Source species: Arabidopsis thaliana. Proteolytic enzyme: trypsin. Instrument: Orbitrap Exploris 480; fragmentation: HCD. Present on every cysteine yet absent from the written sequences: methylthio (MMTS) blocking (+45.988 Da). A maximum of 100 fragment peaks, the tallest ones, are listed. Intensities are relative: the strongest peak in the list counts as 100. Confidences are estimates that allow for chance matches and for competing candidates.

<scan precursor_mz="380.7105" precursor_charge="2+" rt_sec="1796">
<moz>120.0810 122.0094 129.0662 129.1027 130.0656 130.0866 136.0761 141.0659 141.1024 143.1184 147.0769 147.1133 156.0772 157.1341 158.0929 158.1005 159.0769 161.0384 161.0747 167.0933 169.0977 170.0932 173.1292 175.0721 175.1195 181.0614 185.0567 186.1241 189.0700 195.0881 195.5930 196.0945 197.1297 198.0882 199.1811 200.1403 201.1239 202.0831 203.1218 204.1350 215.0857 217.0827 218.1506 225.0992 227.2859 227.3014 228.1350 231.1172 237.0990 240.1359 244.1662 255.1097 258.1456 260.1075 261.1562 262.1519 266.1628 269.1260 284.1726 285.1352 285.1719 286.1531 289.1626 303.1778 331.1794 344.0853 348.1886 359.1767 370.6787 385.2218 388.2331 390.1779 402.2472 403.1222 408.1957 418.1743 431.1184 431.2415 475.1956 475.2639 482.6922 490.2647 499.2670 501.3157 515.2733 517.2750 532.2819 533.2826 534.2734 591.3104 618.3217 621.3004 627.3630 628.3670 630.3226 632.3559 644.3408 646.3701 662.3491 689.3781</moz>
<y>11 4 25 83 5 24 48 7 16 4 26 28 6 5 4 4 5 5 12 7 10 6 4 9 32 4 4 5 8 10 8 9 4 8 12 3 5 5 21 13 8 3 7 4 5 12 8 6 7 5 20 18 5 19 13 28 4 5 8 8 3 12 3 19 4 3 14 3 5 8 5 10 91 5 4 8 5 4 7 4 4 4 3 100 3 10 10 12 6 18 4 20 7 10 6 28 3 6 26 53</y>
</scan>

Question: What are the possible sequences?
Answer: {"AGMVVQR": "secure"}

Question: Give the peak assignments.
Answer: {"129.0662": "b2", "158.0929": "y1-NH3", "175.1195": "y1", "260.1075": "b3", "286.1531": "y2-NH3", "303.1778": "y2", "331.1794": "a4", "359.1767": "b4", "385.2218": "y3-NH3", "402.2472": "y3", "501.3157": "y4", "632.3559": "y5", "689.3781": "y6"}

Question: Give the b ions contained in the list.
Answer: b2, b3 and b4.